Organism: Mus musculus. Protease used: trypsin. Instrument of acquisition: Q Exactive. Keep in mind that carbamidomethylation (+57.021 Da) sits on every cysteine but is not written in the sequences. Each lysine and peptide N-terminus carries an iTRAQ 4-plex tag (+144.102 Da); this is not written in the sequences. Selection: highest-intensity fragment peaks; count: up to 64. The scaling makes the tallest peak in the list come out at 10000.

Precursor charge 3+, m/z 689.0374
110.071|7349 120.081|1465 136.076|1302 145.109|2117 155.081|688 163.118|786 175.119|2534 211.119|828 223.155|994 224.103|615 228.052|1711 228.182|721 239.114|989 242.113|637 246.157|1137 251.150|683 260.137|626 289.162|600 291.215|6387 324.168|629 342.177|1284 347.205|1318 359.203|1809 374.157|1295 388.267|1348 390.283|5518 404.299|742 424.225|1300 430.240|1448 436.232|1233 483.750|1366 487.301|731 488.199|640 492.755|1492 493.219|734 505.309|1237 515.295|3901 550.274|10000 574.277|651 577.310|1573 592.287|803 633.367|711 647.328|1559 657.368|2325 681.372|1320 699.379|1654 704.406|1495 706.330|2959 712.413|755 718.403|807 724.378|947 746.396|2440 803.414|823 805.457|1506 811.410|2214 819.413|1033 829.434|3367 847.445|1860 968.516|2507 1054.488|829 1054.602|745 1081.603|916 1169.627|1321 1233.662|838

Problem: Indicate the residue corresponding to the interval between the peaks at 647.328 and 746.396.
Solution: The step is 99.068; valine (V) has residue mass 99.068 and matches it.

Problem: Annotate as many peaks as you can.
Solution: y1 = 291.215; y2 = 390.283; y3 = 505.309; y4 = 633.367; y5 = 704.406; y6 = 805.457; y7 = 968.516; y8 = 1081.603; b2 = 289.162; b3 = 436.232; b4 = 550.274; b5 = 647.328; b6 = 746.396; b7 = 847.445; b8(2+) = 492.755; y3-18 = 487.301; b7-18 = 829.434; b8-18(2+) = 483.750; a6 = 718.403; internal TH-28 = 211.119; internal HI-28 = 223.155; internal TH = 239.114; internal HI = 251.150; immonium H = 110.071; immonium F = 120.081; immonium Y = 136.076; cleaved tag = 145.109

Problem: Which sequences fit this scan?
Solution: GSFNPVTHIYTAQDVK - 99%

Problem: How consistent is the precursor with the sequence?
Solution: By calculation the m/z is 689.0367, which means an error of +1.0 ppm.

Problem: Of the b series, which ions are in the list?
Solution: b2, b3, b4, b5, b6, b7 and b8.